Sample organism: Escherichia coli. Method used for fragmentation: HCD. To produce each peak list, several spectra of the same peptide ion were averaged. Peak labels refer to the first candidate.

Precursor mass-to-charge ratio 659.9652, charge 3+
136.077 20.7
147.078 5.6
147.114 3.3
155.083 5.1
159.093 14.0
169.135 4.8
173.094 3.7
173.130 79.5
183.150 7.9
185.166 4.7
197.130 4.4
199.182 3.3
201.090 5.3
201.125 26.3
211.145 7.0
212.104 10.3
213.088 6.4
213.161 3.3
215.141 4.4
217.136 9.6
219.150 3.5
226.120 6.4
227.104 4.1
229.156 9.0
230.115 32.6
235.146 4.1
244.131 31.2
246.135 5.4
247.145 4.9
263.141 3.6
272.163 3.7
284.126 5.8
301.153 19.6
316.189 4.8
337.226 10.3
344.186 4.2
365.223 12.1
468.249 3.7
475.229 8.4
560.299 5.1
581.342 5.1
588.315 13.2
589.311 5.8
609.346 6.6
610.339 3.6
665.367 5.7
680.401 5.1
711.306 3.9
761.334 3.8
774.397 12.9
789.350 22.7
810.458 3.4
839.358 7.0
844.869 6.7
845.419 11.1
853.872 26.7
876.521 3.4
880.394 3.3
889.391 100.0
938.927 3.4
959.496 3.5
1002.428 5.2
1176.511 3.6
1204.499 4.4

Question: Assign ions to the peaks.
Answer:
imm(Y): 136.077
imm(W): 159.093
internal AE-CO: 173.094
a2: 173.130
internal AE: 201.090
b2: 201.125
b3: 272.163
y4: 475.229
y5: 588.315
y5 M+1: 589.311
y11++: 711.306
y6: 774.397
y13++: 789.350
b8: 839.358
y14-H2O++: 844.869
y14++: 853.872
y15-H2O++: 880.394
y15++: 889.391
y16++: 938.927
b9: 1002.428
a11: 1176.511
b11: 1204.499

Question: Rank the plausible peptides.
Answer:
1. TVAEGVMEYMAWLNRDA, carrying a sodium ion in place of a proton (+21.982 Da) at an undetermined site [99%]

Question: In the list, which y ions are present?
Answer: y4, y5, y6, y11, y13, y14, y15 and y16.

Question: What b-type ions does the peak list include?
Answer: b2, b3, b8, b9 and b11.

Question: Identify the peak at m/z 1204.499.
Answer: m/z 1204.499: b11, the first 11 residues (TVAEGVMEYMA), charge 1+.